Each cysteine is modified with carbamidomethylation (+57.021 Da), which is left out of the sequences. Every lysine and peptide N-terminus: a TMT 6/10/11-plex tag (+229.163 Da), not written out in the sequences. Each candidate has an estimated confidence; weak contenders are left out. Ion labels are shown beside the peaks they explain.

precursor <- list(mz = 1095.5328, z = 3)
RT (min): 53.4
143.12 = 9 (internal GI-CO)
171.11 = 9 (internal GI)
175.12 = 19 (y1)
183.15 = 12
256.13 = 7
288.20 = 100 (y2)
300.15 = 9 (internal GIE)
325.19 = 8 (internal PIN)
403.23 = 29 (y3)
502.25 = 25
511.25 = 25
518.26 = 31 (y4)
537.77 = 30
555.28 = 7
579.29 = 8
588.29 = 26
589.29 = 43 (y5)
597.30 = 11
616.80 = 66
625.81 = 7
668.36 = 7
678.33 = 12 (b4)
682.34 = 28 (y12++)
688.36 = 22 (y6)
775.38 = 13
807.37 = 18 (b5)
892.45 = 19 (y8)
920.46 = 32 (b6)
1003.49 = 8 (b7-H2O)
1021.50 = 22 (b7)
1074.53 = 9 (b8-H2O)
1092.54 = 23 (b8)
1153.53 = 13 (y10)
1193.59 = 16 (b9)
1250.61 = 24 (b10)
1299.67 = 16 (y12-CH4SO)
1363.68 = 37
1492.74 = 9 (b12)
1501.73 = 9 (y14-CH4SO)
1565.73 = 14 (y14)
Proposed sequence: GFEDELTATGIEGAVSDPINM(+15.99)GFVAN(+0.98)DIR, probability 99%
Theoretical neutral mass: 3283.5757 Da
Share of listed intensity explained: 66%
Backbone bonds with an ion: 18 of 28
Protein: Glycine betaine/L-proline ABC transporter substrate-binding protein ProX (proX, A0A6P1ZF96)
Location: 243-271
Organism: Oceanidesulfovibrio marinus

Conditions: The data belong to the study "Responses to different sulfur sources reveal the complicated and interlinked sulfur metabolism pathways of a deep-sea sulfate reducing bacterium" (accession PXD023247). The sample material stems from Oceanidesulfovibrio marinus. Recorded for this sample: run type: fraction series; strain: CS1; material: cells. The peptides result from digestion with trypsin. Fragmentation was carried out by HCD, with Q Exactive Plus as the instrument.